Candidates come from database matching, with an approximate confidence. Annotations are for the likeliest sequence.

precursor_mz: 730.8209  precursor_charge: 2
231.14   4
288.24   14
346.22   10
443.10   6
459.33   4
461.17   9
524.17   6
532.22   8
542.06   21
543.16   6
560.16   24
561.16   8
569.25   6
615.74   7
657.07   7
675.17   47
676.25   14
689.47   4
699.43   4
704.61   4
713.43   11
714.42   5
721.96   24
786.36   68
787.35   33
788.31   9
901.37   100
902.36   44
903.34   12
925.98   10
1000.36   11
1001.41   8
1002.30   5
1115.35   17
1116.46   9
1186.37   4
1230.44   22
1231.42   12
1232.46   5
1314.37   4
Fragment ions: b2 = 231.14, y3 = 346.22, b4-H2O = 443.10, y4 = 459.33, b4 = 461.17, a5 = 532.22, b5-H2O = 542.06, b5 = 560.16, b5 13C = 561.16, y11^2+ = 615.74, b6-H2O = 657.07, b6 = 675.17, b6 13C = 676.25, y6 = 689.47, p-H2O^2+ = 721.96, y7 = 786.36, y7 13C = 787.35, y8 = 901.37, y8 13C = 902.36, y9 = 1000.36, y9 13C = 1001.41, b9 = 1002.30, b10 = 1115.35, b10 13C = 1116.46, b11 = 1186.37, y11 = 1230.44, y11 13C = 1231.42, b12 = 1314.37
Call: TEDDVDPDDIAQK
P(correct): 99%
Next best: none
Calculated monoisotopic mass: 1459.6314 Da; Error: -2.9 ppm; Intensity explained: 86%; Backbone bonds with an ion: 9 of 12; Stretches of unproven order: T1-E2

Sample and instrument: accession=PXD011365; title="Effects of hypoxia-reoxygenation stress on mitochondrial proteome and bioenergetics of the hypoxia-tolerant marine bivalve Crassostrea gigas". In terms of species, the sample is from Magallana gigas. Recorded for this sample: material: gill mitochondria; extract: phosphoprotein-enriched mitochondrial proteins. Peptides were produced with trypsin as the protease. MS2 resolution: low (0.5 m/z tolerance).